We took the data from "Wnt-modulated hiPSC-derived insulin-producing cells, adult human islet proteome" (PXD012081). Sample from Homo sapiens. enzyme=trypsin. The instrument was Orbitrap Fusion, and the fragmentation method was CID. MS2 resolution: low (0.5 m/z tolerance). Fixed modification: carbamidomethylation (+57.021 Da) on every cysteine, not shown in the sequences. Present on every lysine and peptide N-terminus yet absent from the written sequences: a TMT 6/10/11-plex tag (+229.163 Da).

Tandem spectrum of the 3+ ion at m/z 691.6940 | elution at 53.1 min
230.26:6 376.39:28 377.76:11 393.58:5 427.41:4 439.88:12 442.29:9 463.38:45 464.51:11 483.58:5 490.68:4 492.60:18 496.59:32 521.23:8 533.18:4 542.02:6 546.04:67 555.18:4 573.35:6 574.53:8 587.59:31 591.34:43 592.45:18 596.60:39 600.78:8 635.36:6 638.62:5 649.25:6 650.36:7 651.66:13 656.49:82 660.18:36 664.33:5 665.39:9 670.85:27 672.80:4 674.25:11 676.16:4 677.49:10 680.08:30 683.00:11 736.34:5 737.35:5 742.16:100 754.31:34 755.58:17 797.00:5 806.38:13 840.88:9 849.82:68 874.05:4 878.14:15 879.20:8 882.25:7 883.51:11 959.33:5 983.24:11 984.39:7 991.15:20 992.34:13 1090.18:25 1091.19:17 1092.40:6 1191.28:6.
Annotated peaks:
  376.39 y1
  377.76 y4++
  439.88 b6++
  463.38 y2
  464.51 y2 isotope
  496.59 b7++
  542.02 y7++
  546.04 b8++
  573.35 y3-H2O
  591.34 y3
  592.45 y3 isotope
  596.60 b9++
  660.18 b10++
  674.25 b4-H2O
  736.34 y4-H2O
  737.35 y4-NH3
  742.16 b11++
  754.31 y4
  755.58 y11++
  797.00 b12-H2O++
  849.82 b13++
  878.14 b6
  879.20 b6 isotope
  882.25 y5
  983.24 y6
  984.39 y6 isotope
  991.15 b7
  992.34 b7 isotope
  1090.18 b8
  1091.19 b8 isotope
  1191.28 b9
Candidate peptides:
1. M[Oxidation]EGEDALVTQYQSK [0.99]
Modifications: oxidation on M1
Chemical formula: C83[13C]8H147N19[15N]2O31S
Monoisotopic mass: 2072.0502 Da
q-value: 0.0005
Source protein: Rab11 family-interacting protein 1 (RAB11FIP1, Q6WKZ4)
Species: Homo sapiens
Stretches of unproven order: M1-G3, E4-A6